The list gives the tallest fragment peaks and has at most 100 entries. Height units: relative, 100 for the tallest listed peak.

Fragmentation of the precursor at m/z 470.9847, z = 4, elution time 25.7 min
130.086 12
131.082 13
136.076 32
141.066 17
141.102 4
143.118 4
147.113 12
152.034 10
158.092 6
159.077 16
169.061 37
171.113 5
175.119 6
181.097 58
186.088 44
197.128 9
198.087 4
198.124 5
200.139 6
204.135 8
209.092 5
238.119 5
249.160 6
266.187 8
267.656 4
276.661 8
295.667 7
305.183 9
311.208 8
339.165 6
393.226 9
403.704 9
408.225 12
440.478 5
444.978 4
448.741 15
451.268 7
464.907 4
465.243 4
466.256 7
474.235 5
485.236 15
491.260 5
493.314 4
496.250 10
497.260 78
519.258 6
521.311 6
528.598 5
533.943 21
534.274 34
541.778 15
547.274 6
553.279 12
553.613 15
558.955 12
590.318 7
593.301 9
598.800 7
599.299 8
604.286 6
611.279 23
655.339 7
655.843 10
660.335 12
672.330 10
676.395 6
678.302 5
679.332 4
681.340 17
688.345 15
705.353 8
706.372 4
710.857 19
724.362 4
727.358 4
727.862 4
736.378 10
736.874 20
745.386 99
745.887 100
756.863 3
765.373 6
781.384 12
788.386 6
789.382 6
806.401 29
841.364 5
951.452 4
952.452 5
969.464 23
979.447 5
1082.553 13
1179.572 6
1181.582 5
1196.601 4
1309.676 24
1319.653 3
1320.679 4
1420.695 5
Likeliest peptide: [Carbamidomethyl]-TGQPMINLYTDRETGK
Probability: 0.55
Other candidates: TGQPM[Carbamidomethyl]INLYTDRETGK 0.15
Positional isomers that this scan does not fully resolve.
Annotation (top candidate): 130.086 [y1-NH3], 131.082 [a1], 136.076 [Y immonium], 147.113 [y1], 159.077 [b1], 198.087 [b2-H2O], 204.135 [y2], 295.667 [y5++], 305.183 [y3], 403.704 [y7++], 485.236 [y8++], 541.778 [y9++], 598.800 [y10++], 599.299 [y10++ M+1], 655.339 [y11++], 655.843 [y11++ M+1], 705.353 [y6], 788.386 [y7-H2O], 789.382 [y7-NH3], 806.401 [y7], 951.452 [y8-H2O], 952.452 [y8-H2O M+1], 969.464 [y8], 1082.553 [y9], 1179.572 [y10-NH3], 1196.601 [y10], 1309.676 [y11]

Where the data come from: Sample source (organism): Homo sapiens. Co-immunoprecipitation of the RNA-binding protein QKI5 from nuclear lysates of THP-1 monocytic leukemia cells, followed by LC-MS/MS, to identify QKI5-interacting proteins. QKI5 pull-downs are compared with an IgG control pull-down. The sample: strain: THP-1; material: nuclear lysate; treatment: anti-QKI5 immunoprecipitation. Digestion enzyme: trypsin. Fragmentation by HCD; spectra measured on Q Exactive.